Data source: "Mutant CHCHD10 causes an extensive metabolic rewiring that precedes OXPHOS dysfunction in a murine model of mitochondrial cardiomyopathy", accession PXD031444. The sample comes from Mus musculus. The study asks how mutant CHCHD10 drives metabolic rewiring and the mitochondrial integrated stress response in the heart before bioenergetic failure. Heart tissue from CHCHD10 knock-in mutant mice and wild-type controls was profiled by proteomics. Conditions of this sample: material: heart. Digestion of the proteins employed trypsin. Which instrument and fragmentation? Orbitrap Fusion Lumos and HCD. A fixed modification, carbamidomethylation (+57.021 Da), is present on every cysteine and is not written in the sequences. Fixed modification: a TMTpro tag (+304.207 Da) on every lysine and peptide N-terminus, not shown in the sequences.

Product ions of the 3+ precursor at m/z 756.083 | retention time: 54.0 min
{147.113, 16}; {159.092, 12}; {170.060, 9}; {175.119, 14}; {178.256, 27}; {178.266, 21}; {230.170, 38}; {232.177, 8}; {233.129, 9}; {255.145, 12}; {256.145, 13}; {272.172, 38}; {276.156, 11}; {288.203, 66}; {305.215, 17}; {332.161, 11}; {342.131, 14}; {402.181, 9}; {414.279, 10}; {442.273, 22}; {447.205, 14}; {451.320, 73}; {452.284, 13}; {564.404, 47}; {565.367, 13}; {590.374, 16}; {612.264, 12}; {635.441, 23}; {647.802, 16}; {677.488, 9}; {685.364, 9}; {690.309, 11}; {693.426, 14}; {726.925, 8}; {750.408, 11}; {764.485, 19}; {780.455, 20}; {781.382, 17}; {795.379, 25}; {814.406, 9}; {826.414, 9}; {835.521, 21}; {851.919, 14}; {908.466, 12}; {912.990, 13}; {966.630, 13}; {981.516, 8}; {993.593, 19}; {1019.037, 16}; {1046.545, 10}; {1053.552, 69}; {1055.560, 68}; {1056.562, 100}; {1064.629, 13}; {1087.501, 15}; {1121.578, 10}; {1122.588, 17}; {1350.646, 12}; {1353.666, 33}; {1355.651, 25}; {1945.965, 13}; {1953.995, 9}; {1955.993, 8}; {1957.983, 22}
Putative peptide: unidentified